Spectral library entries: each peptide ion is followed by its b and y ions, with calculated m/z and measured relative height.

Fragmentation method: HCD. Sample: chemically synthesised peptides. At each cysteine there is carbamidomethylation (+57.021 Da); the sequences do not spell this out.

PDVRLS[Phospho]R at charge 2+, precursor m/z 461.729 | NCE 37
175.119 73 y1
213.087 100 b2
306.155 8 y4^2
312.155 14 b3
468.257 22 b4
581.341 4 b5
611.302 37 y4

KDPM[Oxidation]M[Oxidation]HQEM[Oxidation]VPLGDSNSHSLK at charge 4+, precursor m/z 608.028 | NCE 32
147.113 22 y1
244.129 15 b2
343.185 7 y6^2
347.229 14 y3
386.701 20 y7^2
392.821 16 b9^3
444.215 7 y8^2
450.689 9 b7^2
472.725 13 y9^2
484.288 9 y4
515.210 22 b8^2
571.320 17 y5
577.794 53 y11^2
588.728 83 b9^2
638.262 100 b10^2
685.363 15 y6
686.788 9 b11^2
771.841 7 b13^2
772.395 18 y7
829.355 11 b14^2
887.422 17 y8
944.443 82 y9
1057.527 19 y10
1154.580 36 y11

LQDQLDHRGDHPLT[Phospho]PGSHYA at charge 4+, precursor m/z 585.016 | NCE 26
242.150 30 b2
253.118 16 y2
316.145 8 y6^2
357.177 5 b3
390.177 3 y3
477.209 5 y4
509.255 3 b13^3
511.721 19 y9^2
542.239 48 y14^3
618.276 7 y16^3
631.283 56 y6
658.311 23 b11^2
660.962 13 y17^3
695.648 9 b18^3
699.304 100 y18^3
706.837 3 b12^2
713.346 11 b6
741.990 29 y19^3
1022.434 5 y9

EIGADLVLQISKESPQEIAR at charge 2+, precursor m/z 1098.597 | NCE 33
175.119 12 y1
243.134 7 b2
246.156 8 y2
300.155 6 b3
359.240 11 y3
371.193 3 b4
486.219 25 b5
488.283 3 y4
599.304 30 b6
693.373 6 y12^2
698.372 32 b7
713.394 32 y6
749.915 21 y13^2
799.449 10 y14^2
800.426 53 y7
811.456 11 b8
855.991 20 y15^2
913.505 8 y16^2
929.469 36 y8
939.515 11 b9
949.023 2 y17^2
977.534 22 y18^2
1034.076 2 y19^2
1052.599 3 b10
1057.564 31 y9
1144.596 100 y10
1257.680 62 y11
1385.738 51 y12
1498.822 60 y13
1597.891 14 y14

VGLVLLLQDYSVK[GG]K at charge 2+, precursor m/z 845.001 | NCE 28
147.113 9 y1
270.181 46 b3
369.250 29 b4
389.251 27 y2
482.334 37 b5
488.319 9 y3
547.796 2 y8^2
575.351 17 y4
595.418 41 b6
604.338 3 y9^2
660.880 7 y10^2
708.502 16 b7
710.414 11 y11^2
738.414 21 y5
766.956 4 y12^2
771.948 1 b13^2
795.467 3 y13^2
836.560 4 b8
853.441 36 y6
951.587 7 b9
981.500 70 y7
1094.584 100 y8
1114.651 4 b10
1201.683 2 b11
1207.668 69 y9
1320.752 57 y10
1419.821 5 y11
1542.889 4 b13

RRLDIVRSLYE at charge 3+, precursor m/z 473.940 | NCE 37
148.060 91 y1
157.108 7 b2^2
213.650 1 b3^2
271.164 100 b4^2
311.124 12 y2
313.210 2 b2
327.706 5 b5^2
377.240 6 b6^2
426.294 1 b3
455.291 5 b7^2
498.807 2 b8^2
555.349 10 b9^2
632.356 1 y10^2
636.880 2 b10^2
667.341 4 y5
766.409 10 y6
879.493 34 y7
994.520 2 y8
996.606 2 b8
1107.604 2 y9

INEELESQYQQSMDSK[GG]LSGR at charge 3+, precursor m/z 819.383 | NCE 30
175.119 8 y1
228.134 65 b2
232.140 22 y2
319.172 61 y3
357.177 35 b3
381.217 5 y6^2
432.257 42 y4
438.730 3 y7^2
486.219 43 b4
504.251 3 y8^2
547.767 10 y9^2
599.304 11 b5
611.796 8 y10^2
674.394 17 y5
675.825 7 y11^2
728.346 10 b6
757.357 38 y12^2
761.426 48 y6
815.378 3 b7
821.386 9 y13^2
864.902 44 y14^2
876.453 59 y7
929.423 30 y15^2
943.437 8 b8
985.965 29 y16^2
1007.494 44 y8
1050.487 15 y17^2
1094.526 100 y9
1106.500 12 b9
1115.008 17 y18^2
1172.030 8 y19^2
1222.584 56 y10
1350.643 34 y11
1513.706 25 y12
1641.765 2 y13
1728.797 5 y14

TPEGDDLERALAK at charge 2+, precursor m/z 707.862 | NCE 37
147.113 33 y1
199.108 76 b2
218.150 32 y2
328.150 13 b3
331.234 7 y3
385.172 2 b4
402.271 6 y4
458.267 2 y8^2
500.199 3 b5
507.230 7 b9^2
542.749 10 b10^2
544.291 10 y10^2
558.372 19 y5
599.291 7 b11^2
608.812 16 y11^2
615.226 7 b6
634.810 3 b12^2
657.338 90 y12^2
687.415 18 y6
800.499 42 y7
915.526 44 y8
1030.553 17 y9
1084.491 4 b10
1087.574 100 y10
1197.575 10 b11
1216.617 66 y11
1268.612 4 b12
1313.670 4 y12

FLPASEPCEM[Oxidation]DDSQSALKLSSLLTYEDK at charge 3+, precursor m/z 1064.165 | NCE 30
147.113 12 y1
261.160 27 b2
262.140 25 y2
358.213 4 b3
391.182 16 y3
429.250 5 b4
554.246 22 y4
645.324 6 b6
655.293 46 y5
768.377 22 y6
881.461 5 y7
891.978 5 y16^2
949.491 5 y17^2
968.494 17 y8
1007.005 6 y18^2
1055.526 48 y9
1080.522 6 y19^2
1168.610 44 y10
1273.585 100 y22^2
1296.705 25 y11
1381.623 11 y24^2
1409.789 5 y12
1465.668 15 y26^2
1567.858 5 y14

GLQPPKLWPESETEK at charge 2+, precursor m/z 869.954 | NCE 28
147.113 9 y1
171.113 7 b2
276.155 5 y2
299.171 10 b3
377.203 6 y3
396.224 2 b4
593.278 4 y5
672.346 5 y11^2
720.872 100 y12^2
734.456 4 b7
784.901 2 y13^2
819.373 21 y7
920.535 9 b8
1005.452 9 y8
1118.536 6 y9
1246.631 1 y10
1343.684 10 y11
1362.705 2 b12
1440.737 28 y12
1592.796 3 b14

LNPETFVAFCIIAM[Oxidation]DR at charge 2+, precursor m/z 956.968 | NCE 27
175.119 4 y1
228.134 11 b2
290.146 4 y2
437.181 8 y3
454.230 3 b4
508.218 22 y4
555.277 4 b5
621.302 13 y5
702.346 8 b6
730.357 1 y12^2
734.387 9 y6
801.414 9 b7
843.405 100 y14^2
872.451 5 b8
894.417 29 y7
900.426 3 y15^2
1019.520 1 b9
1041.486 46 y8
1112.523 79 y9
1211.591 37 y10
1292.634 1 b11
1358.660 24 y11
1459.707 22 y12
1588.750 3 y13
1685.803 10 y14

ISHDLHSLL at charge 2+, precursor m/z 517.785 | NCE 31
132.102 9 y1
201.123 71 b2
245.186 17 y2
338.182 30 b3
352.180 54 b6^2
395.696 100 b7^2
417.727 40 y7^2
452.238 39 b8^2
453.209 24 b4
461.243 45 y8^2
469.277 10 y4
566.293 15 b5
697.388 12 y6
703.352 13 b6
790.384 18 b7
834.447 17 y7
921.479 17 y8